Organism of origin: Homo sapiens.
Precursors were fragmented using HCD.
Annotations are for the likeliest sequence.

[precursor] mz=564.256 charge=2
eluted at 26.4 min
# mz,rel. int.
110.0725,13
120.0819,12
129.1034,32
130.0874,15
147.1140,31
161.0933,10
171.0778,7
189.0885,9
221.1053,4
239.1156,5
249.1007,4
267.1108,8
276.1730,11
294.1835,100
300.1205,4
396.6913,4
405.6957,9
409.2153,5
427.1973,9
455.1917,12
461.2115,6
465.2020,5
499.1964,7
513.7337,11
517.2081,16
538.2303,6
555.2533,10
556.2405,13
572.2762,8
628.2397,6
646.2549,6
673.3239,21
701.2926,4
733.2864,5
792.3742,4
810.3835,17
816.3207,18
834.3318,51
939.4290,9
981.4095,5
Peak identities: 110.0725 [H immonium] | 120.0819 [F immonium] | 129.1034 [y1-H2O] | 130.0874 [y1-NH3] | 147.1140 [y1] | 161.0933 [a2] | 171.0778 [b2-H2O] | 189.0885 [b2] | 221.1053 [internal-HT-H2O] | 239.1156 [internal-HT] | 249.1007 [internal-EH-H2O] | 267.1108 [internal-EH] | 276.1730 [y2-H2O] | 294.1835 [y2] | 300.1205 [b3-H2O] | 396.6913 [y6-H2O++] | 405.6957 [y6++] | 409.2153 [y3] | 427.1973 [a4] | 455.1917 [b4] | 461.2115 [y7-H2O++] | 513.7337 [y8++] | 517.2081 [internal-HTYD] | 538.2303 [b5-H2O] | 555.2533 [precursor-H2O++] | 556.2405 [b5] | 572.2762 [y4] | 673.3239 [y5] | 701.2926 [b6-H2O] | 792.3742 [y6-H2O] | 810.3835 [y6] | 816.3207 [b7-H2O] | 834.3318 [b7] | 939.4290 [y7] | 981.4095 [b8]
Rank 1: TSEHTYDFK - confident
Monoisotopic mass: 1126.4931 Da
Explained intensity: 95%
Cleavages seen: 8 of 8
Source protein: Ribonucleoside-diphosphate reductase large subunit (RRM1, P23921)
Position in protein: 456-464
Stretches of unproven order: none